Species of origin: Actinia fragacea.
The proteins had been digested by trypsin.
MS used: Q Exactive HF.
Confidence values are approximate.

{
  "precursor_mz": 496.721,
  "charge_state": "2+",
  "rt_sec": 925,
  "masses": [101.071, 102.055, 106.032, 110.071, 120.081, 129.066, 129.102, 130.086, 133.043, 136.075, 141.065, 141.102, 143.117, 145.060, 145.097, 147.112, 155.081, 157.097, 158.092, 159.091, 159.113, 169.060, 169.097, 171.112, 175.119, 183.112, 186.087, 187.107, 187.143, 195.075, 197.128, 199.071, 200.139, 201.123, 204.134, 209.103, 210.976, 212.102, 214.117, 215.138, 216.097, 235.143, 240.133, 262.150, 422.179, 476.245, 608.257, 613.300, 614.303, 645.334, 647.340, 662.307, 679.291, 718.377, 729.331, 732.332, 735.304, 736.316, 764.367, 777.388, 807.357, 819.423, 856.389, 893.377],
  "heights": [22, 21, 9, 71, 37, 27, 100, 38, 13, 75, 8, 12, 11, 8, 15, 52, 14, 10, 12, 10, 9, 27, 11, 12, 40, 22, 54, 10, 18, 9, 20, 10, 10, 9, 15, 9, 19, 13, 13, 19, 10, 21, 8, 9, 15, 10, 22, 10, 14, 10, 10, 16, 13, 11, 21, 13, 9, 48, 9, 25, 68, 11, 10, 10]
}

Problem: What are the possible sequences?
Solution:
  GQAGAWC[Carbamidomethyl]SR | 0.99

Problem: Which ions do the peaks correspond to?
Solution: 101.071 -> imm Q, 133.043 -> imm C(cam), 158.092 -> a(2), 159.091 -> imm W, 169.060 -> b(2)-NH3, 175.119 -> y(1), 186.087 -> b(2), 262.150 -> y(2), 422.179 -> y(3), 608.257 -> y(4), 679.291 -> y(5), 736.316 -> y(6), 807.357 -> y(7)

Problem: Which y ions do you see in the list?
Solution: y1, y2, y3, y4, y5, y6 and y7.

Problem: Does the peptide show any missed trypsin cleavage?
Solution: None present.